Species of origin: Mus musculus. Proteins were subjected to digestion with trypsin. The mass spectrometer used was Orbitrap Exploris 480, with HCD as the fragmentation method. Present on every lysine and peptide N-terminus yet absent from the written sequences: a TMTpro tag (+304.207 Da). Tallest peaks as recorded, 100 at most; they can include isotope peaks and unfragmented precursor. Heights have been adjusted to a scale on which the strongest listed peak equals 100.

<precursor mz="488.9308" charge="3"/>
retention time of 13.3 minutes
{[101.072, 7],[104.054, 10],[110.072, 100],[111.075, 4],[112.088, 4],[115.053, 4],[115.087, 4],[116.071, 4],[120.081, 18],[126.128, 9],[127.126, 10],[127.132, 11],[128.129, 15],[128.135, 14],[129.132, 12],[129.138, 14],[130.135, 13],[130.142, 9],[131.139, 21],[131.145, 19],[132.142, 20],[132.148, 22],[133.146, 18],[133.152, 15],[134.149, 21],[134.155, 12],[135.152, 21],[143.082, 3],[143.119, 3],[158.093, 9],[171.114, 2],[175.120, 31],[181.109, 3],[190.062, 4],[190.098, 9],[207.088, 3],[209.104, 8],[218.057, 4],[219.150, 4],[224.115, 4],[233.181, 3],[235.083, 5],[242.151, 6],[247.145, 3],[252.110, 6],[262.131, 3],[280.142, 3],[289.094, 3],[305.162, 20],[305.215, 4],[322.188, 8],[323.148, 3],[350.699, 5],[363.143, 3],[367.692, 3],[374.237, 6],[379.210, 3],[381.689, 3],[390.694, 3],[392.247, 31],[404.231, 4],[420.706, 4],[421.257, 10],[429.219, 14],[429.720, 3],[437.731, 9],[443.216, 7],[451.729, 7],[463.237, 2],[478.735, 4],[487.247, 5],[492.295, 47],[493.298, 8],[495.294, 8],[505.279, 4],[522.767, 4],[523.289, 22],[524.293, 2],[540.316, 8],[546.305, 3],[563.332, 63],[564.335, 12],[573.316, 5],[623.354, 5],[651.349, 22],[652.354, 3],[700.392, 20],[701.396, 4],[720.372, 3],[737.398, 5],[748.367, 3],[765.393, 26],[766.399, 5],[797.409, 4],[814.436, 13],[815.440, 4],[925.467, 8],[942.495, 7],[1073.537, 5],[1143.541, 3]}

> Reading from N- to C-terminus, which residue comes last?
The residue is arginine (R).

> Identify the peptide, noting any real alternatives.
SMQNHAAVFR (99%)

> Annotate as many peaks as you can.
175.120: y1, 322.188: y2, 421.257: y3, 492.295: y4, 563.332: y5, 700.392: y6, 350.699: y6(2+), 814.436: y7, 942.495: y8, 1073.537: y9, 392.247: b1, 523.289: b2, 651.349: b3, 765.393: b4, 451.729: b5(2+), 487.247: b6(2+), 522.767: b7(2+), 158.093: y1-NH3, 305.162: y2-NH3, 404.231: y3-NH3, 546.305: y5-NH3, 797.409: y7-NH3, 925.467: y8-NH3, 463.237: y8-NH3(2+), 505.279: b2-H2O, 748.367: b4-NH3, 443.216: b5-NH3(2+), 478.735: b6-NH3(2+), 495.294: a2, 623.354: a3, 737.398: a4, 115.087: AA-CO internal, 143.082: AA internal, 143.119: AV-CO internal, 171.114: AV internal, 181.109: HA-CO internal, 209.104: HA internal, 219.150: VF-CO internal, 224.115: NH-CO internal, 242.151: AAV internal, 247.145: VF internal, 252.110: NH internal, 280.142: HAA internal, 323.148: NHA internal, 379.210: HAAV internal, 101.072: immonium Q, 104.054: immonium M, 110.072: immonium H, 112.088: immonium R-NH3, 120.081: immonium F, 305.215: cleaved tag, 126.128: tag reporter, 127.126: tag reporter, 127.132: tag reporter, 128.129: tag reporter, 128.135: tag reporter, 129.132: tag reporter, 129.138: tag reporter, 130.135: tag reporter, 130.142: tag reporter, 131.139: tag reporter, 131.145: tag reporter, 132.142: tag reporter, 132.148: tag reporter, 133.146: tag reporter, 133.152: tag reporter, 134.149: tag reporter, 134.155: tag reporter, 135.152: tag reporter, 111.075: immonium H isotope, 493.298: y4 isotope, 524.293: b2 isotope, 564.335: y5 isotope, 652.354: b3 isotope, 701.396: y6 isotope, 766.399: b4 isotope, 815.440: y7 isotope